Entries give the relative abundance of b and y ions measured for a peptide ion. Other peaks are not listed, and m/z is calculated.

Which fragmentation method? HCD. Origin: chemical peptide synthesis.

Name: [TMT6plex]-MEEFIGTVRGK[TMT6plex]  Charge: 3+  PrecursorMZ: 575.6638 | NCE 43
Mz = 295.203 | relInt = 7 | ann = y3^2+;
Mz = 344.737 | relInt = 12 | ann = y4^2+;
Mz = 361.211 | relInt = 31 | ann = b1;
Mz = 376.276 | relInt = 23 | ann = y1;
Mz = 395.261 | relInt = 3 | ann = y5^2+;
Mz = 423.772 | relInt = 9 | ann = y6^2+;
Mz = 433.297 | relInt = 86 | ann = y2;
Mz = 480.314 | relInt = 7 | ann = y7^2+;
Mz = 490.253 | relInt = 39 | ann = b2;
Mz = 553.848 | relInt = 26 | ann = y8^2+;
Mz = 589.398 | relInt = 3 | ann = y3;
Mz = 618.369 | relInt = 14 | ann = y9^2+;
Mz = 619.296 | relInt = 100 | ann = b3;
Mz = 646.847 | relInt = 7 | ann = b9^2+;
Mz = 682.890 | relInt = 20 | ann = y10^2+;
Mz = 688.467 | relInt = 1 | ann = y4;
Mz = 766.364 | relInt = 81 | ann = b4;
Mz = 789.514 | relInt = 2 | ann = y5;
Mz = 846.536 | relInt = 17 | ann = y6;
Mz = 879.448 | relInt = 15 | ann = b5;
Mz = 936.470 | relInt = 16 | ann = b6;
Mz = 959.620 | relInt = 8 | ann = y7;
Mz = 1037.517 | relInt = 6 | ann = b7;
Mz = 1106.688 | relInt = 4 | ann = y8;
Mz = 1136.586 | relInt = 2 | ann = b8;
Mz = 1235.731 | relInt = 4 | ann = y9;
Mz = 1364.774 | relInt = 3 | ann = y10

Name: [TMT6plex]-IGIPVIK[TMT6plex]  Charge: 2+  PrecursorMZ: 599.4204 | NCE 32
Mz = 343.254 | relInt = 34 | ann = b1;
Mz = 376.276 | relInt = 31 | ann = y1;
Mz = 400.276 | relInt = 40 | ann = b2;
Mz = 489.360 | relInt = 15 | ann = y2;
Mz = 513.360 | relInt = 88 | ann = b3;
Mz = 588.428 | relInt = 4 | ann = y3;
Mz = 685.481 | relInt = 100 | ann = y4;
Mz = 709.481 | relInt = 5 | ann = b5;
Mz = 798.565 | relInt = 3 | ann = y5;
Mz = 822.565 | relInt = 5 | ann = b6;
Mz = 855.586 | relInt = 16 | ann = y6

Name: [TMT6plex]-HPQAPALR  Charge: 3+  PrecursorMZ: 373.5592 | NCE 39
Mz = 175.119 | relInt = 38 | ann = y1;
Mz = 184.118 | relInt = 9 | ann = b1^2+;
Mz = 228.650 | relInt = 12 | ann = y4^2+;
Mz = 232.645 | relInt = 2 | ann = b2^2+;
Mz = 288.203 | relInt = 7 | ann = y2;
Mz = 296.674 | relInt = 19 | ann = b3^2+;
Mz = 332.192 | relInt = 4 | ann = b4^2+;
Mz = 359.240 | relInt = 16 | ann = y3;
Mz = 367.229 | relInt = 100 | ann = b1;
Mz = 376.724 | relInt = 2 | ann = y7^2+;
Mz = 456.293 | relInt = 55 | ann = y4;
Mz = 464.282 | relInt = 3 | ann = b2;
Mz = 527.330 | relInt = 36 | ann = y5;
Mz = 592.340 | relInt = 4 | ann = b3;
Mz = 655.389 | relInt = 16 | ann = y6;
Mz = 663.378 | relInt = 1 | ann = b4;
Mz = 752.441 | relInt = 2 | ann = y7

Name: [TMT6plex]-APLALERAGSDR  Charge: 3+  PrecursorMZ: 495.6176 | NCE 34
Mz = 175.119 | relInt = 100 | ann = y1;
Mz = 301.207 | relInt = 45 | ann = b1;
Mz = 331.172 | relInt = 28 | ann = y6^2+;
Mz = 377.178 | relInt = 3 | ann = y3;
Mz = 395.694 | relInt = 3 | ann = y7^2+;
Mz = 398.260 | relInt = 4 | ann = b2;
Mz = 434.199 | relInt = 14 | ann = y4;
Mz = 490.808 | relInt = 13 | ann = b7^2+;
Mz = 505.237 | relInt = 30 | ann = y5;
Mz = 511.344 | relInt = 31 | ann = b3;
Mz = 554.837 | relInt = 5 | ann = b9^2+;
Mz = 582.381 | relInt = 55 | ann = b4;
Mz = 592.823 | relInt = 36 | ann = y11^2+;
Mz = 598.353 | relInt = 5 | ann = b10^2+;
Mz = 655.867 | relInt = 74 | ann = b11^2+;
Mz = 695.465 | relInt = 16 | ann = b5;
Mz = 824.508 | relInt = 6 | ann = b6

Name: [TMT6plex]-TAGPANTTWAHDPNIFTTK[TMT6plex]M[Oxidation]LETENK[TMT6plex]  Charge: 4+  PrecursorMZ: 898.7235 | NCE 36
Mz = 331.218 | relInt = 9 | ann = b1;
Mz = 376.276 | relInt = 27 | ann = y1;
Mz = 402.255 | relInt = 15 | ann = b2;
Mz = 459.276 | relInt = 18 | ann = b3;
Mz = 490.319 | relInt = 21 | ann = y2;
Mz = 619.361 | relInt = 9 | ann = y3;
Mz = 627.366 | relInt = 21 | ann = b5;
Mz = 669.344 | relInt = 15 | ann = b11^2+;
Mz = 720.409 | relInt = 30 | ann = y4;
Mz = 726.857 | relInt = 100 | ann = b12^2+;
Mz = 741.409 | relInt = 24 | ann = b6;
Mz = 828.441 | relInt = 6 | ann = b19^3+;
Mz = 832.405 | relInt = 9 | ann = b14^2+;
Mz = 834.966 | relInt = 12 | ann = y10^2+;
Mz = 842.457 | relInt = 21 | ann = b7;
Mz = 849.452 | relInt = 21 | ann = y5;
Mz = 908.500 | relInt = 12 | ann = y11^2+;
Mz = 943.505 | relInt = 67 | ann = b8;
Mz = 962.536 | relInt = 12 | ann = y6;
Mz = 1022.063 | relInt = 9 | ann = y13^2+;
Mz = 1070.590 | relInt = 79 | ann = y14^2+;
Mz = 1128.103 | relInt = 15 | ann = y15^2+;
Mz = 1129.584 | relInt = 36 | ann = b9;
Mz = 1200.621 | relInt = 64 | ann = b10

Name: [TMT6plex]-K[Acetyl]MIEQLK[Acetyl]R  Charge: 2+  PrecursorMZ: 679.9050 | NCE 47
Mz = 175.119 | relInt = 92 | ann = y1;
Mz = 345.224 | relInt = 11 | ann = y2;
Mz = 400.276 | relInt = 100 | ann = b1;
Mz = 458.309 | relInt = 6 | ann = y3;
Mz = 531.316 | relInt = 54 | ann = b2;
Mz = 586.367 | relInt = 12 | ann = y4;
Mz = 644.400 | relInt = 20 | ann = b3;
Mz = 715.410 | relInt = 4 | ann = y5;
Mz = 773.443 | relInt = 17 | ann = b4;
Mz = 828.494 | relInt = 3 | ann = y6;
Mz = 901.501 | relInt = 6 | ann = b5;
Mz = 959.534 | relInt = 2 | ann = y7;
Mz = 1014.586 | relInt = 1 | ann = b6

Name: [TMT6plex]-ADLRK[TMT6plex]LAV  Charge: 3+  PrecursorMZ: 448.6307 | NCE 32
Mz = 301.207 | relInt = 2 | ann = b1;
Mz = 416.234 | relInt = 61 | ann = b2;
Mz = 464.829 | relInt = 100 | ann = y6^2+

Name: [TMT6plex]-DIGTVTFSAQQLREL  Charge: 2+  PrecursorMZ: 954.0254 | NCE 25
Mz = 345.197 | relInt = 100 | ann = b1;
Mz = 417.246 | relInt = 13 | ann = y3;
Mz = 458.281 | relInt = 52 | ann = b2;
Mz = 515.303 | relInt = 15 | ann = b3;
Mz = 530.330 | relInt = 6 | ann = y4;
Mz = 616.350 | relInt = 26 | ann = b4;
Mz = 658.388 | relInt = 7 | ann = y5;
Mz = 715.419 | relInt = 32 | ann = b5;
Mz = 786.447 | relInt = 6 | ann = y6;
Mz = 816.466 | relInt = 14 | ann = b6;
Mz = 823.957 | relInt = 16 | ann = b13^2+;
Mz = 857.484 | relInt = 7 | ann = y7;
Mz = 888.478 | relInt = 6 | ann = b14^2+;
Mz = 944.516 | relInt = 16 | ann = y8;
Mz = 963.535 | relInt = 16 | ann = b7;
Mz = 1091.584 | relInt = 11 | ann = y9;
Mz = 1192.632 | relInt = 12 | ann = y10;
Mz = 1291.700 | relInt = 5 | ann = y11;
Mz = 1449.770 | relInt = 11 | ann = y13

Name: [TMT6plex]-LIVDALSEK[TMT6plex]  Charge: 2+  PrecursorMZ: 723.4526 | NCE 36
Mz = 343.254 | relInt = 99 | ann = b1;
Mz = 376.276 | relInt = 48 | ann = y1;
Mz = 456.338 | relInt = 76 | ann = b2;
Mz = 505.318 | relInt = 19 | ann = y2;
Mz = 555.407 | relInt = 34 | ann = b3;
Mz = 592.350 | relInt = 49 | ann = y3;
Mz = 670.434 | relInt = 100 | ann = b4;
Mz = 705.434 | relInt = 28 | ann = y4;
Mz = 741.471 | relInt = 38 | ann = b5;
Mz = 776.472 | relInt = 85 | ann = y5;
Mz = 854.555 | relInt = 32 | ann = b6;
Mz = 891.498 | relInt = 53 | ann = y6;
Mz = 941.587 | relInt = 15 | ann = b7;
Mz = 990.567 | relInt = 67 | ann = y7;
Mz = 1070.630 | relInt = 15 | ann = b8;
Mz = 1103.651 | relInt = 58 | ann = y8